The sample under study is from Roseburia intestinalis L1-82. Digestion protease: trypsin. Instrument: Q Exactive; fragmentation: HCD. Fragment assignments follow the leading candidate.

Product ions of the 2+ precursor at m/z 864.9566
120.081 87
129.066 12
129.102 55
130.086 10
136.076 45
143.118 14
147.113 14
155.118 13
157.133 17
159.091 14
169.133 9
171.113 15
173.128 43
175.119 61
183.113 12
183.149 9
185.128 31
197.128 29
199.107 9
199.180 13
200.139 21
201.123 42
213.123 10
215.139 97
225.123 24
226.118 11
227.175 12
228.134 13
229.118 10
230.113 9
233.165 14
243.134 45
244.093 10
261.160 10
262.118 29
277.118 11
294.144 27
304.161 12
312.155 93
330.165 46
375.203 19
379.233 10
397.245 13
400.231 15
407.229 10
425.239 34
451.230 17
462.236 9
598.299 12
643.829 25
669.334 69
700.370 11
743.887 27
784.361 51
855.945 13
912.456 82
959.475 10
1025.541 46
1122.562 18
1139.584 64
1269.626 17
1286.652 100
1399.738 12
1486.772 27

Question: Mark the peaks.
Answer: 175.119 is y1 | 304.161 is y2 | 451.230 is y3 | 598.299 is y4 | 669.334 is y5 | 784.361 is y6 | 912.456 is y7 | 1025.541 is y8 | 1139.584 is y9 | 1286.652 is y10 | 643.829 is y10++ | 1399.738 is y11 | 700.370 is y11++ | 1486.772 is y12 | 743.887 is y12++ | 243.134 is b2 | 330.165 is b3 | 1122.562 is y9-NH3 | 1269.626 is y10-NH3 | 225.123 is b2-H2O | 312.155 is b3-H2O | 425.239 is b4-H2O | 215.139 is a2 | 855.945 is parent-H2O++ | 173.128 is internal IS-CO | 183.113 is internal IS-H2O | 200.139 is internal NI-CO | 201.123 is internal IS | 228.134 is internal NI | 233.165 is internal IF-CO | 261.160 is internal IF | 262.118 is internal FN | 277.118 is internal FE | 375.203 is internal IFN | 462.236 is internal SIFN | 120.081 is F immonium

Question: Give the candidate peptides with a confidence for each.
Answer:
1. EISIFNIKDAFFER, probability 0.99

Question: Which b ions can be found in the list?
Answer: b2 and b3.

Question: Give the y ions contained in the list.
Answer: y1, y2, y3, y4, y5, y6, y7, y8, y9, y10, y11 and y12.

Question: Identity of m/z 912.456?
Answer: It is y7 at m/z 912.456: the last 7 residues (KDAFFER), charge 1+.

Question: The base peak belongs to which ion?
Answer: m/z 1286.652 represents y10, namely the last 10 residues (FNIKDAFFER), charge 1+.